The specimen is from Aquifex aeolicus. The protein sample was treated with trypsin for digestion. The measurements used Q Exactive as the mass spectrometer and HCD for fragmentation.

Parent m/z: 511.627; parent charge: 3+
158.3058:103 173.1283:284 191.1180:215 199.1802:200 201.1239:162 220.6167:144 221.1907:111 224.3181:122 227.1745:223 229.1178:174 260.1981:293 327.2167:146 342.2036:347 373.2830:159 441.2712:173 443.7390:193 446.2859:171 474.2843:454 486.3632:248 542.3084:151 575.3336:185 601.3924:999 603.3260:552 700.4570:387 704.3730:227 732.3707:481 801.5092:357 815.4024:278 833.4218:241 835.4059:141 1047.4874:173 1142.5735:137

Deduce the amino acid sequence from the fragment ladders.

A precursor at m/z 511.627 with charge 3+ means a neutral mass of 1531.859 Da.

Stepping through the y ions from the C-terminus, beginning from water plus a proton (19.018):
y2 260.1981: +241.1803 = perhaps K + L/I (order unknown)
y3 373.2830: +113.0849 = L/I
y4 486.3632: +113.0802 = L/I
y5 601.3924: +115.0292 = D
y6 700.4570: +99.0646 = V
y7 801.5092: +101.0522 = T
Difference between MH+ and the last y ion: 731.36 = a gap (residues unknown)

b series | from N-terminus | start H+ (1.007):
b? 327.2167: +326.2094 = a gap (residues unknown)
b? 474.2843: +147.0676 = F
b? 603.3260: +129.0417 = E
b? 732.3707: +129.0447 = E
b? 833.4218: +101.0511 = T

So far the sequence reads <gap 326.2094>FEETVDLL<gap 241.1803>, with masses in place of the unread parts. Read L as L or I.

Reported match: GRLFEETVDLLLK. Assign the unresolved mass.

The gap of 326.2094 is GRL, calculated 326.207.
The gap of 241.1803 is LK, calculated 241.179.
The whole peptide comes to 1531.861 Da, against 1531.859 measured.

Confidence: near certain
Fragment annotation: 260.1981 = y2+ | 373.2830 = y3+ | 486.3632 = y4+ | 601.3924 = y5+ | 700.4570 = y6+ | 801.5092 = y7+ | 327.2167 = b3+ | 474.2843 = b4+ | 603.3260 = b5+ | 732.3707 = b6+ | 833.4218 = b7+ | 815.4024 = b7-H2O+ | 1142.5735 = b10-H2O+ | 446.2859 = a4+ | 575.3336 = a5+ | 704.3730 = a6+ | 173.1283 = internal TV-CO | 199.1802 = internal LL-CO | 201.1239 = internal TV | 227.1745 = internal LL | 229.1178 = internal DL | 342.2036 = internal DLL | 441.2712 = internal VDLL